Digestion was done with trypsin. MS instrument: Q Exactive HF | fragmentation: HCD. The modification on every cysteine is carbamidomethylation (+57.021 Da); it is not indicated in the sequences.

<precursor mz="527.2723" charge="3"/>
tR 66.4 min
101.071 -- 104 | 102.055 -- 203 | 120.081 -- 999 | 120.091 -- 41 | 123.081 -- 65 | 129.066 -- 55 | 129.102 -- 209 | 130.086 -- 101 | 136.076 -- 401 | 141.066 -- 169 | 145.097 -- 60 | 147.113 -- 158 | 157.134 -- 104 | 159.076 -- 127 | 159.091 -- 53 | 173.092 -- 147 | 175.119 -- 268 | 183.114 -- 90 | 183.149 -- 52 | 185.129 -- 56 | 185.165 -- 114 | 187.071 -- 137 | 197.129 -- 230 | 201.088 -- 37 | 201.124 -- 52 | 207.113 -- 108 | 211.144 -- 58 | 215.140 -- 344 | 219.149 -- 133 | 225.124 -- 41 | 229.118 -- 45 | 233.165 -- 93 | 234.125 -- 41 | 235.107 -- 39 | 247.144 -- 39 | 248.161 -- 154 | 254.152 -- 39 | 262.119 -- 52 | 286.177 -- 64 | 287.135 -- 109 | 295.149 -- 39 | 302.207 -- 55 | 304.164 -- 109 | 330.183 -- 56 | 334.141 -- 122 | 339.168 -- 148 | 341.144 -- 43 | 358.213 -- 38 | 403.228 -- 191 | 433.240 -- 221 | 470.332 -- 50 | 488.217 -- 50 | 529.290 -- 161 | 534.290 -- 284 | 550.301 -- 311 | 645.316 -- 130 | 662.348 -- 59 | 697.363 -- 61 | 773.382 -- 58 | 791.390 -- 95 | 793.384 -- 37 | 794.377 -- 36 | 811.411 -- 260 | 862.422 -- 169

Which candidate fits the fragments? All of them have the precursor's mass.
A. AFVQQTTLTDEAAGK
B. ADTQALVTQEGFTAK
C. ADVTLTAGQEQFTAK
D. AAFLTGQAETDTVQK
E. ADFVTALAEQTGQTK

Which one? E, ADFVTALAEQTGQTK. Matched fragment ions of the b and y series: 1 for A, 3 for B, 3 for C, 2 for D and 10 for E.

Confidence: secure
Peak identities: F immonium at 120.081, y(5) at 534.290, y(4) at 433.240, y(1)-H2O at 129.102, E immonium at 102.055, y(8) at 862.422, y(1) at 147.113, y(2) at 248.161, b(2) at 187.071, y(6)-NH3 at 645.316, a(2) at 159.076, b(3) at 334.141, internal QTG at 287.135, Q immonium at 101.071, y(1)-NH3 at 130.086, y(7) at 791.390, internal TAL at 286.177, y(13)++ at 697.363, y(6) at 662.348, y(7)-H2O at 773.382, y(3)-H2O at 358.213